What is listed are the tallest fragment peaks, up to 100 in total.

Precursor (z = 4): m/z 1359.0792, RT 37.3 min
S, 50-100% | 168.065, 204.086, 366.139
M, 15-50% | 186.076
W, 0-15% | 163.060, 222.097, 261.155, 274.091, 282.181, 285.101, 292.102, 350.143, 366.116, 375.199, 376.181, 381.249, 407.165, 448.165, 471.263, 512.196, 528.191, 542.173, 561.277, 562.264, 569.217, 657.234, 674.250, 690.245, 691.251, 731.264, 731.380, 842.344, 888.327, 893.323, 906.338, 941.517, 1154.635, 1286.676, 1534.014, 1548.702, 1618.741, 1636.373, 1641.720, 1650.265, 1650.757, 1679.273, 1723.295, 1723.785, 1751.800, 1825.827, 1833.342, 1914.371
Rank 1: M[Oxidation]HYDQSQPPYYNVTAMNVPIAVWNGGK carrying about 2337 Da of N-glycan of unsettled composition (prob. 90%)
Observed mass: 5432.288 Da
Peak assignments: HexNAc-2H2O oxonium 168.065; HexNAc-H2O oxonium 186.076; HexNAc oxonium 204.086; y3 261.155; int. PIA 282.181; b2 285.101; HexHexNAc oxonium 366.139; y4 375.199; int. VPIA 381.249; b3 448.165; y9++ 471.263; HexHexNAcFuc oxonium 512.196; Hex2HexNAc oxonium 528.191; y5 561.277; b5 691.251; y7 731.380; b7-CH4SO 842.344; b7-H2O 888.327; b7 906.338; y9 941.517; y11 1154.635; Y1++ 1650.265; Y1++ M+1 1650.757; Y1+Fuc++ 1723.295; Y1+Fuc++ M+1 1723.785; Y2++ 1751.800

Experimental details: The sample was digested using trypsin. Precursor fragmentation: HCD.